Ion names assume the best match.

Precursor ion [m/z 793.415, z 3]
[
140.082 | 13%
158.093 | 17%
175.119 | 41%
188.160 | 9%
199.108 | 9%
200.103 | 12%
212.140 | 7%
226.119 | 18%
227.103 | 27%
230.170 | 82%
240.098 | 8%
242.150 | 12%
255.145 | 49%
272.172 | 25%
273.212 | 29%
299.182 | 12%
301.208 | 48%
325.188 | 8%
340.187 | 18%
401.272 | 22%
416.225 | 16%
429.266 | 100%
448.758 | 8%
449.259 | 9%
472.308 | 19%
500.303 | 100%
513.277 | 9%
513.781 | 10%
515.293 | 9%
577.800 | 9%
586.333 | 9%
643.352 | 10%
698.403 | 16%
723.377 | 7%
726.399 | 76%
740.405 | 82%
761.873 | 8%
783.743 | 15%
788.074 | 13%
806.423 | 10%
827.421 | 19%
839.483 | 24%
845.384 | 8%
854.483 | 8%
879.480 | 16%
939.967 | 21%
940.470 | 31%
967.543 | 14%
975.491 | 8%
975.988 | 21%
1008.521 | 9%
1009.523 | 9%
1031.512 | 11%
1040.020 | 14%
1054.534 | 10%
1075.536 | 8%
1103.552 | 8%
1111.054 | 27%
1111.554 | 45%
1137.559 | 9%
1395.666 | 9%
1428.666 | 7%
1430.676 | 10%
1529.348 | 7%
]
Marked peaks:
y1-NH3	158.09
y1	175.12
internal PE-CO	199.11
y4-NH3^2	200.10
internal PGA	226.12
internal PE	227.10
tag ion	230.17
internal LQ	242.15
y2-NH3	255.15
y2	272.17
a1	273.21
b1	301.21
internal PGAV	325.19
internal PEL	340.19
a2	401.27
y4	416.23
b2	429.27
y9^2	448.76
a3	472.31
b3	500.30
y10^2	513.28
y10^2 iso1	513.78
y5	515.29
y11^2	577.80
y6	586.33
y7	643.35
a5	698.40
y8-NH3	723.38
b5	726.40
y8	740.41
y14-NH3^2	761.87
b6	839.48
y9-NH3	879.48
y17^2	939.97
y17^2 iso1	940.47
b7	967.54
y18^2	975.49
y10-NH3	1008.52
y10-NH3 iso1	1009.52
y11-NH3	1137.56
Candidate: [+229.1629]-AQAPELQQEEERPGAVGSPR
Confidence in the match: 0.99
Modifications: a TMT 6/10/11-plex tag on the N-terminus | Chemical formula: C97[13C]4H165N30[15N]O35 | Calculated mass: 2377.2189 Da | Explained intensity: 77% | Backbone bonds with an ion: 16 of 19 | Protein: IQ motif and SEC7 domain-containing protein 3 (Iqsec3, Q3TES0) | Location: 239-258 | Taxon: Mus musculus | Precursor neutral mass: 2377.223 Da

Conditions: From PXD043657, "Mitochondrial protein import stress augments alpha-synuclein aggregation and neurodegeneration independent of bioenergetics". Source species: Mus musculus. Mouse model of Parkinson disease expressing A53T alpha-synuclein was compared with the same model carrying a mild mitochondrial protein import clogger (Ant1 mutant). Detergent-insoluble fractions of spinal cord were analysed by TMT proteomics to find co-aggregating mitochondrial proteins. Recorded for this sample: material: spinal cord, Triton X-100 insoluble fraction; extract: 0.5% Triton X-100 insoluble fraction. The enzyme used for digestion was trypsin. The peptides were measured on Orbitrap Fusion Lumos.